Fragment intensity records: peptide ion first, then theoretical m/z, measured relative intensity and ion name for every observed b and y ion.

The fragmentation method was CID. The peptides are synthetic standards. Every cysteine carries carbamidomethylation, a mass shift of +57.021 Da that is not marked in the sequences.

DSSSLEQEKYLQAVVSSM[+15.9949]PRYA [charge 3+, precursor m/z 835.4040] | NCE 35
253.118 ... 1% (y2)
290.098 ... 1% (b3)
327.157 ... 1% (y5++)
377.130 ... 1% (b4)
409.219 ... 1% (y3)
414.189 ... 1% (y7++)
490.214 ... 2% (b5)
506.272 ... 93% (y4)
513.258 ... 2% (y9++)
584.262 ... 2% (b10++)
619.257 ... 3% (b6)
640.804 ... 3% (b11++)
653.308 ... 17% (y5)
669.348 ... 2% (y12++)
704.833 ... 5% (b12++)
740.340 ... 50% (y6)
740.352 ... 50% (b13++)
747.316 ... 10% (b7)
750.879 ... 4% (y13++)
789.886 ... 46% (b14++)
814.927 ... 14% (y14++)
827.372 ... 25% (y7)
876.358 ... 2% (b8)
879.448 ... 2% (y15++)
882.936 ... 31% (b16++)
926.440 ... 33% (y8)
926.452 ... 33% (b17++)
943.477 ... 4% (y16++)
999.970 ... 100% (b18++)
1004.453 ... 2% (b9)
1025.508 ... 7% (y9)
1048.496 ... 2% (b19++)
1064.541 ... 2% (y18++)
1096.546 ... 4% (y10)
1126.547 ... 13% (b20++)
1151.573 ... 2% (y20++)
1167.516 ... 2% (b10)
1224.604 ... 1% (y11)
1280.600 ... 2% (b11)
1337.688 ... 1% (y12)
1408.659 ... 1% (b12)
1479.696 ... 1% (b13)
1500.752 ... 1% (y13)
1578.765 ... 2% (b14)
1677.833 ... 1% (b15)

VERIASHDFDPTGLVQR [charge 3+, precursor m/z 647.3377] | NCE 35
229.118 ... 1% (b2)
258.169 ... 1% (y4++)
285.174 ... 1% (b5++)
303.178 ... 1% (y2)
328.690 ... 1% (b6++)
337.203 ... 1% (y6++)
385.730 ... 15% (y7++)
397.219 ... 5% (b7++)
402.246 ... 2% (y3)
443.243 ... 1% (y8++)
454.733 ... 42% (b8++)
498.303 ... 1% (b4)
515.330 ... 7% (y4)
528.267 ... 19% (b9++)
569.341 ... 5% (b5)
572.352 ... 8% (y5)
574.291 ... 2% (y10++)
585.781 ... 100% (b10++)
634.307 ... 3% (b11++)
642.820 ... 1% (y11++)
656.373 ... 3% (b6)
673.399 ... 5% (y6)
684.831 ... 3% (b12++)
713.341 ... 2% (b13++)
721.855 ... 1% (y13++)
770.452 ... 84% (y7)
778.397 ... 1% (y14++)
793.432 ... 4% (b7)
819.418 ... 2% (b15++)
856.447 ... 1% (y15++)
883.447 ... 2% (b16++)
885.479 ... 15% (y8)
908.458 ... 2% (b8)
920.969 ... 3% (y16++)
1032.547 ... 8% (y9)
1055.527 ... 1% (b9)
1147.574 ... 5% (y10)
1170.554 ... 7% (b10)
1284.633 ... 1% (y11)
1425.676 ... 1% (b13)

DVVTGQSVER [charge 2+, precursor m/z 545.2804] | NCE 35
175.119 ... 3% (y1)
215.103 ... 36% (b2)
304.162 ... 10% (y2)
314.171 ... 31% (b3)
338.175 ... 1% (y6++)
388.698 ... 2% (y7++)
403.230 ... 6% (y3)
415.219 ... 27% (b4)
438.233 ... 91% (y8++)
472.240 ... 3% (b5)
487.767 ... 1% (y9++)
490.262 ... 18% (y4)
600.299 ... 10% (b6)
618.321 ... 10% (y5)
675.342 ... 51% (y6)
687.331 ... 4% (b7)
776.390 ... 100% (y7)
786.399 ... 5% (b8)
875.458 ... 44% (y8)
915.442 ... 6% (b9)

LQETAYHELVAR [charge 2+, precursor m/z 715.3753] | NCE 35
242.150 ... 9% (b2)
246.156 ... 5% (y2)
345.224 ... 7% (y3)
362.709 ... 2% (y6++)
371.193 ... 6% (b3)
422.203 ... 1% (b7++)
444.240 ... 2% (y7++)
458.309 ... 14% (y4)
472.240 ... 4% (b4)
479.759 ... 2% (y8++)
530.283 ... 11% (y9++)
543.267 ... 5% (b9++)
543.277 ... 5% (b5)
587.351 ... 21% (y5)
592.801 ... 2% (b10++)
594.804 ... 25% (y10++)
628.320 ... 2% (b11++)
658.833 ... 10% (y11++)
706.341 ... 100% (b6)
724.410 ... 40% (y6)
843.400 ... 8% (b7)
887.473 ... 48% (y7)
958.510 ... 24% (y8)
972.442 ... 7% (b8)
1059.558 ... 29% (y9)
1085.526 ... 5% (b9)
1184.595 ... 9% (b10)
1188.601 ... 39% (y10)
1255.632 ... 5% (b11)
1316.659 ... 1% (y11)

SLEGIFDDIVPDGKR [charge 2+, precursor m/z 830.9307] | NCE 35
303.214 ... 1% (y2)
330.166 ... 1% (b3)
360.235 ... 25% (y3)
387.187 ... 5% (b4)
392.737 ... 1% (y7++)
450.251 ... 1% (y8++)
475.262 ... 2% (y4)
500.271 ... 7% (b5)
507.764 ... 1% (y9++)
572.315 ... 100% (y5)
581.299 ... 6% (y10++)
637.841 ... 4% (y11++)
647.340 ... 3% (b6)
666.351 ... 27% (y12++)
671.383 ... 28% (y6)
730.873 ... 23% (y13++)
762.367 ... 7% (b7)
784.468 ... 24% (y7)
787.415 ... 4% (y14++)
877.394 ... 11% (b8)
899.495 ... 27% (y8)
990.478 ... 9% (b9)
1014.521 ... 26% (y9)
1089.546 ... 17% (b10)
1161.590 ... 63% (y10)
1186.599 ... 1% (b11)
1274.674 ... 2% (y11)
1301.626 ... 4% (b12)
1331.695 ... 6% (y12)
1358.647 ... 1% (b13)
1460.738 ... 2% (y13)
1486.742 ... 1% (b14)